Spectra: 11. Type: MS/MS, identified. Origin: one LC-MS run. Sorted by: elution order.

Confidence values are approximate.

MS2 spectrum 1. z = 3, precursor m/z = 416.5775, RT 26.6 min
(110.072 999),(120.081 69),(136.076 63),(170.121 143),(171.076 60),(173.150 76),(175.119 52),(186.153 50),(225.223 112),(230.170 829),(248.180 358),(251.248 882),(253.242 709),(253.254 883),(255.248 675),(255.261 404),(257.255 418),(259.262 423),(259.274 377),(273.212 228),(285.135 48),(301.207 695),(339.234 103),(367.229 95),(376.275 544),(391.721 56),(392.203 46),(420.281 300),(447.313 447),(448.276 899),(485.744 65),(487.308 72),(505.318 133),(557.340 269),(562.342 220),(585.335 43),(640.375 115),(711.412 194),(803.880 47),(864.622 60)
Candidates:
#1 (tmt)-AFHTDAK(tmt)	0.99
Formula: C51[13C]8H92N12[15N]2O15 | Organism: Pisum sativum | Stretches of unproven order: none
Peak labels: y1 = 376.275, y2 = 447.313, y3 = 562.342, b1 = 301.207, b2 = 448.276, b3 = 585.335, y5-18^2+ = 391.721, b5-18^2+ = 392.203, a1 = 273.212, a2 = 420.281, a3 = 557.340, imm H = 110.072, imm F = 120.081, cleaved tag = 230.170

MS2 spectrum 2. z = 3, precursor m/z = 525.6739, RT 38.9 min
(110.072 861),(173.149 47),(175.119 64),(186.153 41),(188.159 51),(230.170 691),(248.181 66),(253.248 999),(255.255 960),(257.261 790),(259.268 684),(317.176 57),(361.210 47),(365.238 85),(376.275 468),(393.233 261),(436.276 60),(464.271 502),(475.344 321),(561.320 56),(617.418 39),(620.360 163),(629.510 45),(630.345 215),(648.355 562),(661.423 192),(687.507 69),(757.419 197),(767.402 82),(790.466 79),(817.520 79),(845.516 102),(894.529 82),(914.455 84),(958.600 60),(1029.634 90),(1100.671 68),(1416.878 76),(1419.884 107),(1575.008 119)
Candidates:
#1 (tmt)-EK(tmt)ELAAVK(tmt)	0.90
Formula: C63[13C]12H130N13[15N]3O19 | Stretches of unproven order: E1-E3
Peak labels: y1 = 376.275, y2 = 475.344, y4 = 617.418, b3 = 845.516, b4 = 958.600, b5 = 1029.634, b6 = 1100.671, a3 = 817.520, precursor = 1575.008, cleaved tag = 230.170
Further peaks fit a co-eluting peptide: (tmt)-YAPSHEWVK(tmt), 3+, precursor 525.63. Ions: b2 = 464.271, b3 = 561.320, b4 = 648.355, y3 = 661.423, y4 = 790.466, b6 = 914.455

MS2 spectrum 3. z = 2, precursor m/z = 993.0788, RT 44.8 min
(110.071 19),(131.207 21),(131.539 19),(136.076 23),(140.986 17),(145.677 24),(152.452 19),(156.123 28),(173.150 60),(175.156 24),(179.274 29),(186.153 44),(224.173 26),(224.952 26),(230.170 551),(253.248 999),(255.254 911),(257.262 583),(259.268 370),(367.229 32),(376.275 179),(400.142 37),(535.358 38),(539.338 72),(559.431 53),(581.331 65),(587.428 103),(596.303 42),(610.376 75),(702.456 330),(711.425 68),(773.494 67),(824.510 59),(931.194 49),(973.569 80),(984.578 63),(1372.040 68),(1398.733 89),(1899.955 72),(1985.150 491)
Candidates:
#1 (tmt)-K(tmt)DAAESTLTAYK(tmt)	0.99
Formula: C80[13C]12H152N17[15N]3O27 | Stretches of unproven order: A4-E5, S6-T7
Peak labels: y1 = 376.275, y2 = 539.338, y3 = 610.376, y4 = 711.425, y5 = 824.510, y11 = 1398.733, b1 = 587.428, b2 = 702.456, b3 = 773.494, b5 = 973.569, b7^2+ = 581.331, a1 = 559.431, precursor = 1985.150, imm Y = 136.076, cleaved tag = 230.170

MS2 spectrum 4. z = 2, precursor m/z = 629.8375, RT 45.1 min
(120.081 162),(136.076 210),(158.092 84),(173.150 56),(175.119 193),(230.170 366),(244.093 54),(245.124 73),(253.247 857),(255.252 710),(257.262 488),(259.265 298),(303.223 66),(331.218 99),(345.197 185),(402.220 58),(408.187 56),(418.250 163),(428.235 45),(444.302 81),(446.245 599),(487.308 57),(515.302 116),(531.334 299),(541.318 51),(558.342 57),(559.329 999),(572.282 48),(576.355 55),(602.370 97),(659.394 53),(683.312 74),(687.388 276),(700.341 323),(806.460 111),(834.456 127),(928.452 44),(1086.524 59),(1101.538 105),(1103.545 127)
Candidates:
#1 (tmt)-TLDQFYSR	0.99
Formula: C54[13C]4H88N13[15N]O17 | Stretches of unproven order: Y6-S7
Peak labels: y1 = 175.119, y4 = 572.282, y5 = 700.341, y6^2+ = 408.187, y7 = 928.452, b1 = 331.218, b2 = 444.302, b3 = 559.329, b4 = 687.388, b5 = 834.456, y1-17 = 158.092, y2-17 = 245.124, y5-17 = 683.312, b3-18 = 541.318, a1 = 303.223, a3 = 531.334, a4 = 659.394, a5 = 806.460, int. DQ = 244.093, imm F = 120.081, imm Y = 136.076, cleaved tag = 230.170

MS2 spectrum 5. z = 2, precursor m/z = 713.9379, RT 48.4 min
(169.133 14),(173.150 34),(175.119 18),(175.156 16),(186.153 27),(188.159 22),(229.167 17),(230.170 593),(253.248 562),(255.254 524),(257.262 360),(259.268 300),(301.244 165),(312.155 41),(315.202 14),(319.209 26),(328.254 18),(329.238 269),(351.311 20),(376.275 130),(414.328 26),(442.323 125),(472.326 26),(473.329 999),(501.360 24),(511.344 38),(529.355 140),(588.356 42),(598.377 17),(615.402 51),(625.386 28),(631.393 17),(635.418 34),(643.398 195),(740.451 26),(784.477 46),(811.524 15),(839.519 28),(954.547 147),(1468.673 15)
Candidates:
#1 (tmt)-VLSNPVDPK(tmt)	0.99
Formula: C59[13C]8H113N13[15N]2O18 | Organism: Pisum sativum | Stretches of unproven order: none
Peak labels: y1 = 376.275, y2 = 473.329, y3 = 588.356, y5 = 784.477, b1 = 329.238, b2 = 442.323, b3 = 529.355, b4 = 643.398, b5 = 740.451, b6 = 839.519, b7 = 954.547, b3-18 = 511.344, b4-18 = 625.386, a1 = 301.244, a2 = 414.328, a3 = 501.360, a4 = 615.402, a6 = 811.524, int. PVD = 312.155, cleaved tag = 230.170

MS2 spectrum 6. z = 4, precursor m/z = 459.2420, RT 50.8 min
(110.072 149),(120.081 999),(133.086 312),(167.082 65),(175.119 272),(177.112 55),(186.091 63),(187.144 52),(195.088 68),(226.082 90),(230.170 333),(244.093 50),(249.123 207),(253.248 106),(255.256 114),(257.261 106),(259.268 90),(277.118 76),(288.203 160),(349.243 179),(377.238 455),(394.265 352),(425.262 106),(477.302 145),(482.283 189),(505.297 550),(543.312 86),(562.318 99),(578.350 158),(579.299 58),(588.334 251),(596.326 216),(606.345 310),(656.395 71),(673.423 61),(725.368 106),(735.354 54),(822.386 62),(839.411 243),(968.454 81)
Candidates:
#1 (tmt)-FQTLFENENGHIR	0.99
Formula: C79[13C]4H125N22[15N]O24 | Stretches of unproven order: L4-F5
Peak labels: y1 = 175.119, y2 = 288.203, y3 = 425.262, y4 = 482.283, y5 = 596.326, y6 = 725.368, y7 = 839.411, y8 = 968.454, b1 = 377.238, b2 = 505.297, b3 = 606.345, y5-17 = 579.299, y7-17 = 822.386, b3-18 = 588.334, a1 = 349.243, a2 = 477.302, a3 = 578.350, int. GH = 195.088, int. EN-18 = 226.082, int. EN = 244.093, int. FE-28 = 249.123, int. FE = 277.118, imm H = 110.072, imm F = 120.081, cleaved tag = 230.170

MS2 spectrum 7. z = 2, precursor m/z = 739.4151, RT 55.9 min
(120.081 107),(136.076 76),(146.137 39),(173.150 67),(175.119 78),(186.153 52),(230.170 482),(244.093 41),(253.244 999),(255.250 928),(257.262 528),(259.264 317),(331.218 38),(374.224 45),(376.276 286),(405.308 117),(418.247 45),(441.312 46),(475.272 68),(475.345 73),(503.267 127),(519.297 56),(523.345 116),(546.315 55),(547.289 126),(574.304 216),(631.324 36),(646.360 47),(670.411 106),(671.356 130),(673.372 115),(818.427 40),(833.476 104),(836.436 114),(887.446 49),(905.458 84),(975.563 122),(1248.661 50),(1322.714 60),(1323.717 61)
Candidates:
#1 (tmt)-SGEPAFSVLVSR	0.90
Formula: C63[13C]4H109N16[15N]O20 | Stretches of unproven order: S1-G2, P4-A5, V8-S11
Peak labels: y1 = 175.119, y9 = 975.563, b2 = 374.224, b3 = 503.267, b5 = 671.356, b6 = 818.427, b7 = 905.458, b7-18 = 887.446, a3 = 475.272, imm F = 120.081, cleaved tag = 230.170

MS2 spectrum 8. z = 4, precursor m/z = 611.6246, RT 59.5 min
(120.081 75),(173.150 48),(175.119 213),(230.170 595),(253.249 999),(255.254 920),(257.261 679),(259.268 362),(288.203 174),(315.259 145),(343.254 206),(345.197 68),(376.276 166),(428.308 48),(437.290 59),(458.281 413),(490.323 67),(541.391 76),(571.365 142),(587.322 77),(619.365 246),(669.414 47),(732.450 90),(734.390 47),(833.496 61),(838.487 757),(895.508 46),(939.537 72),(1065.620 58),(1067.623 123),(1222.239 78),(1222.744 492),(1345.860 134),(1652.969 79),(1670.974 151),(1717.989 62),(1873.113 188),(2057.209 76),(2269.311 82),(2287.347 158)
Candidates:
#1 (tmt)-IDLPTLTDK(tmt)DK(tmt)EVIR	0.99
Formula: C101[13C]12H194N23[15N]3O32 | Organism: Pisum sativum | Stretches of unproven order: P4-D8, K9-D10, K11-E12
Peak labels: y1 = 175.119, y2 = 288.203, y5^2+ = 437.290, y7 = 1345.860, y12 = 1873.113, b1 = 343.254, b2 = 458.281, b3 = 571.365, b12 = 2057.209, a1 = 315.259, precursor^2+ = 1222.239, cleaved tag = 230.170

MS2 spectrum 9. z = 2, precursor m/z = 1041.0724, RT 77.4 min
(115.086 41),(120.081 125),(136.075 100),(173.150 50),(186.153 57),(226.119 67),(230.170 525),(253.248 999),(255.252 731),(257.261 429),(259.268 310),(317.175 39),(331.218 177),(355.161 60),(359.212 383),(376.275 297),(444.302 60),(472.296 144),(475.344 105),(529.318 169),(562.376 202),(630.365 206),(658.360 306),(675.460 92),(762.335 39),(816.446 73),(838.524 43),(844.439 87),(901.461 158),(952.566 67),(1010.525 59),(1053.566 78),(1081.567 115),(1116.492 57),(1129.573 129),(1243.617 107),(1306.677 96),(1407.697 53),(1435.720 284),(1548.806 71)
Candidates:
#1 (tmt)-ELGEWGLDNYLSVK(tmt)	0.99
Formula: C90[13C]8H151N19[15N]2O28 | Organism: Pisum sativum | Stretches of unproven order: L7-D8
Peak labels: y1 = 376.275, y2 = 475.344, y3 = 562.376, y4 = 675.460, y5 = 838.524, y6 = 952.566, b1 = 359.212, b2 = 472.296, b3 = 529.318, b4 = 658.360, b5 = 844.439, b6 = 901.461, b8 = 1129.573, b9 = 1243.617, a1 = 331.218, a2 = 444.302, a4 = 630.365, a5 = 816.446, imm Y = 136.075, cleaved tag = 230.170

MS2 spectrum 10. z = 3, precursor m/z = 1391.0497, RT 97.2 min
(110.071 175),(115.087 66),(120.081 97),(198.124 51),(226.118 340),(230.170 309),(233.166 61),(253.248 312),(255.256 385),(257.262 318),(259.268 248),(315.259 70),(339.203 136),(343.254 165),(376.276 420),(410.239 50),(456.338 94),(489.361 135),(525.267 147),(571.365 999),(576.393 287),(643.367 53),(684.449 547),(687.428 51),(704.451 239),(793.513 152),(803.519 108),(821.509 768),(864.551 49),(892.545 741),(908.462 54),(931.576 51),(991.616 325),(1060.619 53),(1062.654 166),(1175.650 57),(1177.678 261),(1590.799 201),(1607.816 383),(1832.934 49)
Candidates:
#1 (tmt)-LLNLHAVADSNNDPQLADFIESEFLDEQVQSIK(tmt)	0.90
Formula: C179[13C]8H294N44[15N]2O61 | Organism: Pisum sativum | Stretches of unproven order: N3-L25
Peak labels: y1 = 376.276, y2 = 489.361, y3 = 576.393, y4 = 704.451, y5 = 803.519, y6 = 931.576, y7 = 1060.619, y8 = 1175.650, b1 = 343.254, b2 = 456.338, y4-17 = 687.428, a1 = 315.259, int. PQL = 339.203, int. PQLA = 410.239, int. PQLAD = 525.267, imm H = 110.071, imm F = 120.081, cleaved tag = 230.170

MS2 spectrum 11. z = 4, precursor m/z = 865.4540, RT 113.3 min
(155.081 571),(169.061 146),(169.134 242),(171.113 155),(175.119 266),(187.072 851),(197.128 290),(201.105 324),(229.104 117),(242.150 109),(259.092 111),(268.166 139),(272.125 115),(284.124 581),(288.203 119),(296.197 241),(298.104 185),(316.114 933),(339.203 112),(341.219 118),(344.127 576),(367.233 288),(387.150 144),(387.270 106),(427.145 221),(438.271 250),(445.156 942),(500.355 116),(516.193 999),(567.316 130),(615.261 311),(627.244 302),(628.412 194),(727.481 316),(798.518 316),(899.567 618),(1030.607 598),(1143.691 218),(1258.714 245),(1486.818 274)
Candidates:
#1 (ac)-SGEEAVVAAEPVVAAPGIPGEPMDIMTAVQLVLR	0.99
Formula: C152H252N38O49S2 | Organism: Pisum sativum | Stretches of unproven order: S1-G2, V7-E21, P22-M23
Peak labels: y1 = 175.119, y2 = 288.203, y3 = 387.270, y4 = 500.355, y5 = 628.412, y6 = 727.481, y7 = 798.518, y8 = 899.567, y9 = 1030.607, y10 = 1143.691, y11 = 1258.714, y13 = 1486.818, b2 = 187.072, b3 = 316.114, b4 = 445.156, b5 = 516.193, b6 = 615.261, b2-18 = 169.061, b3-18 = 298.104, b4-18 = 427.145, int. PG = 155.081, int. PV-28 = 169.134, int. AV = 171.113, int. PV = 197.128, int. QL = 242.150, int. EE = 259.092, int. PGI = 268.166, int. AAE = 272.125, int. PGE = 284.124, int. PVV = 296.197, int. VAAP = 339.203, int. VQL = 341.219, int. PMD = 344.127, int. PVVA = 367.233, int. GEEA = 387.150, int. PVVAA = 438.271, int. PGEPMD = 627.244

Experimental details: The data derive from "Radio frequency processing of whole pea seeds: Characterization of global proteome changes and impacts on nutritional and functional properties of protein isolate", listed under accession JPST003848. The biological material was derived from Lathyrus oleraceus subsp. oleraceus. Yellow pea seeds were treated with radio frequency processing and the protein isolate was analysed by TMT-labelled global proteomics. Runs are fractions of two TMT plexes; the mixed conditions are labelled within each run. Recorded for this sample: material: seed protein isolate. The enzyme used for digestion was trypsin. MS instrument: Q Exactive.